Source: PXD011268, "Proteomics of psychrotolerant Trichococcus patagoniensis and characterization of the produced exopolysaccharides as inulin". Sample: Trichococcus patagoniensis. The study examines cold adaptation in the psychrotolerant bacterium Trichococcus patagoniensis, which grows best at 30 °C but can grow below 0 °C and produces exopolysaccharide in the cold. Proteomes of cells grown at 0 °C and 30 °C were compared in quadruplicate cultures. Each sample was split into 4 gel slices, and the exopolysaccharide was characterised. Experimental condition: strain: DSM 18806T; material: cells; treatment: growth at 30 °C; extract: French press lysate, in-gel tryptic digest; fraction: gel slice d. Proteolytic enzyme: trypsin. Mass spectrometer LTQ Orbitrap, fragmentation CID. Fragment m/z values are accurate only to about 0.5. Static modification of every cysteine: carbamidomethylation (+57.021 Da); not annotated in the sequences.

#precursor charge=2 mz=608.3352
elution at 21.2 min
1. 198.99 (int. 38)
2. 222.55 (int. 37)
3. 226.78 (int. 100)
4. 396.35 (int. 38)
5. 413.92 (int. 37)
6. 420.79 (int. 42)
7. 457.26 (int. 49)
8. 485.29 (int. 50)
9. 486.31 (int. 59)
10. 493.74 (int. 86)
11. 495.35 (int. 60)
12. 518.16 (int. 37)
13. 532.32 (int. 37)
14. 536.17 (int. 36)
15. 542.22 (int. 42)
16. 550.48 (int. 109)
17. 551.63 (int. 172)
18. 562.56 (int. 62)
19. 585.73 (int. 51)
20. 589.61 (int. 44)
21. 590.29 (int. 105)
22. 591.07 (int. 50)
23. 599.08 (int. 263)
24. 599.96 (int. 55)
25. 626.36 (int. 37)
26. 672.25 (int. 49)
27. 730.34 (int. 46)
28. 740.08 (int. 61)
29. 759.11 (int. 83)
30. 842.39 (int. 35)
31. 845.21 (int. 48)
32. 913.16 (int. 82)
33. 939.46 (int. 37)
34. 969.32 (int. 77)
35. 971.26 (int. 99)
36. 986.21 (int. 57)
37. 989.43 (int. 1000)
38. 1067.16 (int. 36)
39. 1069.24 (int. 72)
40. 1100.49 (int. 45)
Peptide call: IIGSDGEQLGVK [0.99]
Monoisotopic mass: 1214.6507 Da | Precursor mass error: +4.3 ppm | Bonds covered: 7 of 11 | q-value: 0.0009 | Source protein: Translation initiation factor IF-3 (infC, A0A2T5IQY1) | Position in protein: 14-25 | Protein's organism: Trichococcus patagoniensis
Peaks accounted for: 198.99: a2, 226.78: b2, 495.35: y10^2, 551.63: y11^2, 599.08: precursor-18^2, 672.25: b7, 730.34: y7, 845.21: y8, 913.16: b9, 971.26: y10-18, 989.43: y10, 1069.24: b11